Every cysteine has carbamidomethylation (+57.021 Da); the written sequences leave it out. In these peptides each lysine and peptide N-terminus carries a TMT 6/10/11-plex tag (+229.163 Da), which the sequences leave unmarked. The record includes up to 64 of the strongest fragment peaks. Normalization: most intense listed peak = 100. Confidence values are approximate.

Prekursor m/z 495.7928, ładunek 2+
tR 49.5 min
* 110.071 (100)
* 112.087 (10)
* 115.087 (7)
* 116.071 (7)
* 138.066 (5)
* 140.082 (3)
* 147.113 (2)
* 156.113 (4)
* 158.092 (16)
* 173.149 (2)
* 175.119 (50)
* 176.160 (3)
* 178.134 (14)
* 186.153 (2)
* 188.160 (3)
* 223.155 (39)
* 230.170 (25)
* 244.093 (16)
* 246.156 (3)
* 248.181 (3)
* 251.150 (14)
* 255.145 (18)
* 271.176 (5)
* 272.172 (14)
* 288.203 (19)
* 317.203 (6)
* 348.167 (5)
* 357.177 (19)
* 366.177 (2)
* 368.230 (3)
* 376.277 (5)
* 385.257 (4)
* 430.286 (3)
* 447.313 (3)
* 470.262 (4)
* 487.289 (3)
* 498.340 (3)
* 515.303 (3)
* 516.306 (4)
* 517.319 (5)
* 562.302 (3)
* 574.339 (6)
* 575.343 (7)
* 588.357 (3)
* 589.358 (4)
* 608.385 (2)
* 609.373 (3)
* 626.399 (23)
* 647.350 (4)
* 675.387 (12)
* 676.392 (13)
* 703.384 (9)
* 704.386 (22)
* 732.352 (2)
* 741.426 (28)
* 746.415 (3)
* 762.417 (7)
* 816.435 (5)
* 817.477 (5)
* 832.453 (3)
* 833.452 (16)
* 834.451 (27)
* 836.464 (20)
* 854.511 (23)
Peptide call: SLSGELR (prob. 0.90); SLSGEIR (prob. 0.05)
PTMs: only the fixed ones
Precursor error: +0.2 ppm
Explained intensity: 24%
Bond coverage: 6 of 6
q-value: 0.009
Observed mass: 989.571 Da
Residues whose order the peaks leave open: none
Explained peaks for the first candidate: 112.087 is immonium R-NH3, 158.092 is y1-NH3+, 175.119 is y1+, 230.170 is intact tag, 271.176 is y2-NH3+, 288.203 is y2+, 317.203 is b1+, 430.286 is b2+, 517.319 is b3+, 574.339 is b4+, 675.387 is a5+, 703.384 is b5+

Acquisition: Species: Homo sapiens. The sample: strain: HEK293; material: cell lysate; treatment: anti-myc co-immunoprecipitation (PMP22 bait); extract: anti-myc immunoprecipitate; method: TMT 6-plex, MudPIT LC-MS/MS. The proteins were cleaved with trypsin. These are HCD spectra.